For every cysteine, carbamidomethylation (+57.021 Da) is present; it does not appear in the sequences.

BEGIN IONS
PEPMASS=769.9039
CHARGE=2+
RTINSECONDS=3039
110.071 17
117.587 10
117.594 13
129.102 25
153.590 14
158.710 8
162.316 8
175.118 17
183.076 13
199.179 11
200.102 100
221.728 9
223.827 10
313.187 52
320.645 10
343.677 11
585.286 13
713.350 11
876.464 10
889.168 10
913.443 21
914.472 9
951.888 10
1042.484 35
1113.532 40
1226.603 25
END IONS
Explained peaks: 110.071 -> immonium H, 175.118 -> y1, 183.076 -> b2-NH3, 200.102 -> b2, 313.187 -> b3, 585.286 -> y4, 713.350 -> y5, 1113.532 -> y9
Sequence: AQLLAESIQLCHR, secure
Chemical formula: C65H111N21O20S; Calculated mass: 1537.8035 Da; Intensity explained: 52%; Backbone bonds with an ion: 6 of 12; Source protein: YCII-related domain-containing protein (NITMOv2_0452, A0A0K2G7F5); Position in protein: 23-35; Residues whose order the peaks leave open: A1-Q2, A5-I8, L10-H12

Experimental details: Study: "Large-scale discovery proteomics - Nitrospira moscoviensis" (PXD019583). Sample origin: Nitrospira moscoviensis. Sample conditions: run type: fraction series; strain: M-1; genome: NZ_CP011801.1; material: cells; medium: NOB mineral salts medium with nitrite; setting: membrane bioreactor, steady state; extract: soluble protein fraction, high pH reversed-phase fractionated; fraction: high pH fraction 6. The protein sample was treated with trypsin for digestion. The spectra were recorded on Q Exactive.